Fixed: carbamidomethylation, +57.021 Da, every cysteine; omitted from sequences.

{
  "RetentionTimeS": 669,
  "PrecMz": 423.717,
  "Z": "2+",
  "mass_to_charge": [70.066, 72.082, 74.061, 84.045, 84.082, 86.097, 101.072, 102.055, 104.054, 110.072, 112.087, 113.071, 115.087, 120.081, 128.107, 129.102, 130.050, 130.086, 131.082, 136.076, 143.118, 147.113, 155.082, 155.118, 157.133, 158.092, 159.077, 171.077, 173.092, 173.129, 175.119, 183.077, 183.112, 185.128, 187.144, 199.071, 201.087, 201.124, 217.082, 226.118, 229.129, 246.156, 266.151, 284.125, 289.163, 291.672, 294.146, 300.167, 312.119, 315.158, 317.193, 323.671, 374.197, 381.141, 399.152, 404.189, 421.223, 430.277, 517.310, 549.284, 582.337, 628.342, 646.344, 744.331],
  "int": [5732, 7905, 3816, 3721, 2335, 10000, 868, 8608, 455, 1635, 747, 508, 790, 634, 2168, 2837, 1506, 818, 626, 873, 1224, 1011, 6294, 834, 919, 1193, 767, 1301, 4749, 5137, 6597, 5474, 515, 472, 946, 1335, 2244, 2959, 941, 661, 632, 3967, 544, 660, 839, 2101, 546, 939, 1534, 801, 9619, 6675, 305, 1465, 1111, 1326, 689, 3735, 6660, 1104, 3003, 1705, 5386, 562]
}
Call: EAESLAAR (fairly high)
Modified residues: none
Cleavages seen: 6 of 7
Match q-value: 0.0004
Source protein: Acyl-CoA dehydrogenase (MXAN_3978, Q1D5B5)
Observed mass: 845.419 Da
Peak annotations: Imm-E-H2O at 84.045, Imm-L/I at 86.097, a1 at 102.055, Imm-R-NH3 at 112.087, int LA-CO at 157.133, y1-NH3 at 158.092, a2 at 173.092, int SL-CO at 173.129, y1 at 175.119, b2-H2O at 183.077, int SL-H2O at 183.112, int LA at 185.128, int ES-H2O at 199.071, b2 at 201.087, int SL at 201.124, int ES at 217.082, y2-NH3 at 229.129, y2 at 246.156, y3-NH3 at 300.167, b3-H2O at 312.119, y3 at 317.193, b4-H2O at 399.152, y4 at 430.277, y5 at 517.310, y6-H2O at 628.342

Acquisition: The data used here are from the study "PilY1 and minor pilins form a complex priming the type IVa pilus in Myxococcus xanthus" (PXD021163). Sample organism: Myxococcus xanthus DK 1622. The study asks how PilY1 and four minor pilins contribute to type IVa pilus extension in Myxococcus xanthus. Label-free proteomics was used on whole-cell extracts of cells grown on CTT agar and on pull-downs of tagged PilY1.3 or PilW3 against tagged GFP controls, to find interaction partners within the pilus machine. Experimental condition: strain: DK1622 derivative. The protease here was trypsin. The peptides were measured on Q Exactive.